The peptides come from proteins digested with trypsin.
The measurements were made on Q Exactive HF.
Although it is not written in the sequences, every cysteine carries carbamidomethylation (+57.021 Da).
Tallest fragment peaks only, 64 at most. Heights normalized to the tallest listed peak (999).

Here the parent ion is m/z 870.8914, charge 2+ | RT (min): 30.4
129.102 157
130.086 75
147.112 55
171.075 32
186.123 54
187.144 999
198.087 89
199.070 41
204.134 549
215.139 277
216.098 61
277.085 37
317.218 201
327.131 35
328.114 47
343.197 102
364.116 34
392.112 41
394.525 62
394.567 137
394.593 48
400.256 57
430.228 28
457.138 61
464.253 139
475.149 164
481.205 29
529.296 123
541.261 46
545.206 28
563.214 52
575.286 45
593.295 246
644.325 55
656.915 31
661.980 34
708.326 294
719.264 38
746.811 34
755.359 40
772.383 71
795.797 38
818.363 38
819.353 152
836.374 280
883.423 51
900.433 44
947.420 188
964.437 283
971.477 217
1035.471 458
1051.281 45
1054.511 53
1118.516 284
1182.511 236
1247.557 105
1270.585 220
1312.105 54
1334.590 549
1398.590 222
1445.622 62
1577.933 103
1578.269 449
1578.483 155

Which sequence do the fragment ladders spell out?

From precursor m/z 870.8914 and charge 2+, the neutral mass comes to 1739.768 Da.

Reading from the C-terminal end, the y series starts at water plus a proton (19.018):
y1 147.112: +128.094 = K
y2 204.134: +57.022 = G
y3 317.218: +113.084 = L/I
y4 464.253: +147.035 = M(+15.99)
y5 593.295: +129.042 = E
y6 708.326: +115.031 = D
y7 836.374: +128.048 = Q
y8 964.437: +128.063 = Q
y9 1035.471: +71.034 = A
y10 1182.511: +147.040 = M(+15.99)
y12 1398.590: +216.079 = tentatively D + T, or E + S, order unknown
Interval from the last y ion to the full peptide (MH+): 342.19 = tentatively R + W, order unknown

Reading the b ions from the N-terminus, with a proton (1.007) as the start:
b2 215.139: +214.132 = tentatively L/I + T, order unknown
b3 343.197: +128.058 = Q
b4 430.228: +87.031 = S

From b 430.228, y 1182.511 and the neutral mass: 129.04 = E

From these steps alone: <gap 214.132>QSEM[Oxidation]AQQDEM[Oxidation]LGK. I and L are not distinguished.

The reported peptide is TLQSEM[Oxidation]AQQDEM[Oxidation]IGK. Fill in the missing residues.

TL accounts for the 214.132 gap (calc. 214.132).
The peptide's calculated mass is 1739.771 Da.

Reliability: 0.99
Assignments: {"y1": 147.11, "y2": 204.13, "y3": 317.22, "y4": 464.25, "y5": 593.30, "y6": 708.33, "y7": 836.37, "y8": 964.44, "y9": 1035.47, "y10": 1182.51, "y12": 1398.59, "b2": 215.14, "b3": 343.20, "b4": 430.23, "y1-H2O": 129.10, "y1-NH3": 130.09, "y2-H2O": 186.12, "y4-CH4SO": 400.26, "y5-CH4SO": 529.30, "y5-H2O": 575.29, "y6-CH4SO": 644.33, "y7-CH4SO": 772.38, "y7-H2O": 818.36, "y7-NH3": 819.35, "y8-NH3": 947.42, "y9-CH4SO": 971.48, "y10-CH4SO": 1118.52, "y11-CH4SO": 1247.56, "y12-CH4SO": 1334.59, "b5-H2O": 541.26, "a2": 187.14, "internal-QS-H2O": 198.09, "internal-QS": 216.10, "internal-EM[Oxidation]": 277.09, "internal-SEM[Oxidation]": 364.12, "internal-DEM[Oxidation]": 392.11}